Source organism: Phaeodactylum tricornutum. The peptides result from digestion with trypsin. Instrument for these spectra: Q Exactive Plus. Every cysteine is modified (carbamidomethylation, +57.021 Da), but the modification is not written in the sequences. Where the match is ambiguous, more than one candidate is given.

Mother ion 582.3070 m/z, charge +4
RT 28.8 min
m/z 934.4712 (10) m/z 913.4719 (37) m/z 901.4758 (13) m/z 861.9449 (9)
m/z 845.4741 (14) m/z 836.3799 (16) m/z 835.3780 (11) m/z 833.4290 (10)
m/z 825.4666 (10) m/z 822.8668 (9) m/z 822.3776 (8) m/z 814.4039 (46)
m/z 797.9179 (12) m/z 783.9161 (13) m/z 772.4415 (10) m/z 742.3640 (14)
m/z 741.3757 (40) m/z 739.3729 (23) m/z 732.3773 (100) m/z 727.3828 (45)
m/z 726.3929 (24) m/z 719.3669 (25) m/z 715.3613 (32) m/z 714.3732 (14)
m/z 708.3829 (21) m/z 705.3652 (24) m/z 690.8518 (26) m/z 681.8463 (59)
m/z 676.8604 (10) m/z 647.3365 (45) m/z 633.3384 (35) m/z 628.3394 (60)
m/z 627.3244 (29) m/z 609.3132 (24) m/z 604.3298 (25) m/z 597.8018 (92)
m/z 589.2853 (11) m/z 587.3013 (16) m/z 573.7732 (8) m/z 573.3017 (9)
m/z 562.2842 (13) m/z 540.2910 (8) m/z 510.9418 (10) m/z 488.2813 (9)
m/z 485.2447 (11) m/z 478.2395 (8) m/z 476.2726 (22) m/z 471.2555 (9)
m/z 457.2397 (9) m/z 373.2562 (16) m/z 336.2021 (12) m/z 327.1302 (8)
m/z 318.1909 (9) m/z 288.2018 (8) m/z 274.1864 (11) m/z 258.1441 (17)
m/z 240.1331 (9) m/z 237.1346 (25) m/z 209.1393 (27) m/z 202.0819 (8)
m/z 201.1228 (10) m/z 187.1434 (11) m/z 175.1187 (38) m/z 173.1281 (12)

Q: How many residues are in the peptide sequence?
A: 21 residues.

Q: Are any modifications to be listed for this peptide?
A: No, none.

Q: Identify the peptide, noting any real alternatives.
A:
1. RQAEQEGRPAAVSTLQQSLEK	99%

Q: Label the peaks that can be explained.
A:
m/z 173.1281: internal SL-28
m/z 201.1228: internal SL
m/z 240.1331: internal PAA
m/z 258.1441: y2-18
m/z 457.2397: internal LQQS
m/z 471.2555: internal TLQQ
m/z 476.2726: y4
m/z 478.2395: b8^2
m/z 485.2447: b4
m/z 562.2842: b10^2
m/z 587.3013: y5-17
m/z 589.2853: b11-17^2
m/z 597.8018: b11^2
m/z 604.3298: y5
m/z 647.3365: b12^2
m/z 681.8463: b13-18^2
m/z 690.8518: b13^2
m/z 714.3732: y6-18
m/z 715.3613: y6-17
m/z 741.3757: b14^2
m/z 797.9179: b15^2
m/z 845.4741: y7
m/z 861.9449: b16^2

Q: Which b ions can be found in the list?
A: b4, b8, b10, b11, b12, b13, b14, b15 and b16.

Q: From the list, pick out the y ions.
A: y4, y5 and y7.

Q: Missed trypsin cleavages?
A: 1: after R1.